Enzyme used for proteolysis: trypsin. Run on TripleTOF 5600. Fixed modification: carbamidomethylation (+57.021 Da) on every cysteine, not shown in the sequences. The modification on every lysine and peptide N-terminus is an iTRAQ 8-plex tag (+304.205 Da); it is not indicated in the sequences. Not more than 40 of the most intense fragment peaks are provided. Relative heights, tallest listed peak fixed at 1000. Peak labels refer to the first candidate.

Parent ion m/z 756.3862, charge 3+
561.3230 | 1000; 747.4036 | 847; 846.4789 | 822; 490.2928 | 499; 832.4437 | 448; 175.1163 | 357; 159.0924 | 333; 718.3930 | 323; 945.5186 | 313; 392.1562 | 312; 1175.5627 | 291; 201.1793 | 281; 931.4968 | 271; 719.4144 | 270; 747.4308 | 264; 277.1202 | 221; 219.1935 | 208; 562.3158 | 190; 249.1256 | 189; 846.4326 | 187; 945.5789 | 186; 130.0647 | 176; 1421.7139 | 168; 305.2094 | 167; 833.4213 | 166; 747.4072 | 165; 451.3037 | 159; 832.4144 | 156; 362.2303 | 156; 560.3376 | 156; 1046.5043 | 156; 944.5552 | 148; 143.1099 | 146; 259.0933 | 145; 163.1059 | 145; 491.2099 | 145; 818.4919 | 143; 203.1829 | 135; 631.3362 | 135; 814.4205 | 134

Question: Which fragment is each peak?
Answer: y1 +R = 175.1163; y7 = 718.3930; y8 +N = 832.4144; y9 +V = 931.4968; y10 +D = 1046.5043; y11 +E = 1175.5627; y13 +VF = 1421.7139; b1 +G = 362.2303; b2 +Q = 490.2928; b3 +A = 561.3230; b4 +W = 747.4072; b5 +V = 846.4789; y8-H2O = 814.4205; a4 = 719.4144; int FE = 277.1202; int VFED = 491.2099; imm W = 159.0924; cleaved tag = 305.2094; y8 iso1 = 833.4213

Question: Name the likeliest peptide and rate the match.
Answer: {"GQAWVVFEDVNSASNALR": "99%"}

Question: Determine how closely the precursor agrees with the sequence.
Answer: The calculated m/z is 756.3956, so the error is -12.4 ppm.

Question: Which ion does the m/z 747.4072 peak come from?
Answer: mz=747.4072; ion=b4; description=the first 4 residues (GQAW), charge 1+